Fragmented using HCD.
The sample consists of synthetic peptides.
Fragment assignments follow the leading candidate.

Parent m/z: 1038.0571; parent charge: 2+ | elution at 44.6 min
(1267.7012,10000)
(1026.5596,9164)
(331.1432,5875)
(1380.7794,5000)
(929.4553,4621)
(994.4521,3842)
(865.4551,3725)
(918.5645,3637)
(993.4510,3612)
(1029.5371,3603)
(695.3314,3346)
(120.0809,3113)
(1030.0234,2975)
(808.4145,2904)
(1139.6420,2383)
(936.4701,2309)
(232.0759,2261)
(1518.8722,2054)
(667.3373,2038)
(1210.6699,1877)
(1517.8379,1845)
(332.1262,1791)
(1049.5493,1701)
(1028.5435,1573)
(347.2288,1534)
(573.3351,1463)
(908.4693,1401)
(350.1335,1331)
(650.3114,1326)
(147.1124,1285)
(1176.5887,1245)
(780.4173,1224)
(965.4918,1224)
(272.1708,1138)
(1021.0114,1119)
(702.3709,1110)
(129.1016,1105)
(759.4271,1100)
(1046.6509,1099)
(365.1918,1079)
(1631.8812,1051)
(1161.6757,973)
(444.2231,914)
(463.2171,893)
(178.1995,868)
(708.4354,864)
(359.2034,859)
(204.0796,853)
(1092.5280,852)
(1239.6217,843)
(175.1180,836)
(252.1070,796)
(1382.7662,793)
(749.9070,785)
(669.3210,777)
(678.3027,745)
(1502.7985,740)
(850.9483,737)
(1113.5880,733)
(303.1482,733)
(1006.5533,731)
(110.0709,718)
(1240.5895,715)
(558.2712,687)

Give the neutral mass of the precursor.
2074.100 Da, the result of (m/z minus 1.00728) times 2.

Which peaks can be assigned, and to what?
- y1, 175.1180
- y2, 272.1708
- y3, 359.2034
- y5, 573.3351
- y6, 702.3709
- y9, 1026.5596
- y10, 1139.6420
- y11, 1210.6699
- y12, 1267.7012
- y13, 1380.7794
- y14, 1517.8379
- y14(2+), 759.4271
- y15, 1631.8812
- b2, 232.0759
- b3, 331.1432
- b4, 444.2231
- b5, 558.2712
- b6, 695.3314
- b7, 808.4145
- b9, 936.4701
- b10, 1049.5493
- b14, 1502.7985
- b6-NH3, 678.3027
- a2, 204.0796
- a3, 303.1482
- a6, 667.3373
- a7, 780.4173
- precursor-NH3(2+), 1029.5371
- int. NH, 252.1070
- int. LNH, 365.1918
- H immonium, 110.0709

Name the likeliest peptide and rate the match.
#1 C[+57.0215]AVLNHLGALPNIELTSPR 99%